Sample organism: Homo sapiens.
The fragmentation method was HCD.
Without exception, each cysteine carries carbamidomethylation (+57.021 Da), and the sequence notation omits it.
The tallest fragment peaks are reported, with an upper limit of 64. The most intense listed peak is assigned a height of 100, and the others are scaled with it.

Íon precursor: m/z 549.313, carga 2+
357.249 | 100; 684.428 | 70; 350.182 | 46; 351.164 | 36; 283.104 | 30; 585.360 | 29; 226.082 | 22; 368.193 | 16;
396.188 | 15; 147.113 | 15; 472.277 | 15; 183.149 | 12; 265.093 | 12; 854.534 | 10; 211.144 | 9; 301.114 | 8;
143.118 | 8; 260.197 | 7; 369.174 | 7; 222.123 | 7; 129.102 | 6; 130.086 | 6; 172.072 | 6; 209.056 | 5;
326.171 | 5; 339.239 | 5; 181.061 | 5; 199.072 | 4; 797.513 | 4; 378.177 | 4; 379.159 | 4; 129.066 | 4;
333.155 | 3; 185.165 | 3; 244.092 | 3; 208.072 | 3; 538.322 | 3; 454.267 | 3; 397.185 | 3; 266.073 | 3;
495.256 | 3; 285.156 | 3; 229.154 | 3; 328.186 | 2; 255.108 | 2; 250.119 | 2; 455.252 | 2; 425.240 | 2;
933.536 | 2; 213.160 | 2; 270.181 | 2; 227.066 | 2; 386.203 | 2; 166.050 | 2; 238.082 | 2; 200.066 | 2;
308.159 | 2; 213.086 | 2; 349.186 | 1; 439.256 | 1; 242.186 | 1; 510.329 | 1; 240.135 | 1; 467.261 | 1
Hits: {"ENGIVLDPLK": 0.99}
Chemical formula: C49H84N12O16
Monoisotopic mass: 1096.6128 Da
Intensity explained: 68%
Cleavages seen: 8 of 9
Protein: Ceramide transfer protein (CERT1, Q9Y5P4)
Residues: 436-445
Species: Homo sapiens
Fragment ions:
  147.113 y1 +K
  260.197 y2 +L
  357.249 y3 +P
  472.277 y4 +D
  585.360 y5 +L
  684.428 y6 +V
  797.513 y7 +I
  854.534 y8 +G
  244.092 b2 +EN
  301.114 b3 +G
  129.102 y1-H2O
  130.086 y1-NH3
  242.186 y2-H2O
  339.239 y3-H2O
  454.267 y4-H2O
  455.252 y4-NH3
  226.082 b2-H2O
  227.066 b2-NH3
  283.104 b3-H2O
  396.188 b4-H2O
  495.256 b5-H2O
  172.072 internal NG
  183.149 internal PL-CO
  185.165 internal IV-CO
  211.144 internal PL
  213.086 internal DP
  213.160 internal IV
  270.181 internal GIV
  285.156 internal NGI
  326.171 internal LDP
  328.186 internal VLD
  425.240 internal VLDP
  439.256 internal LDPL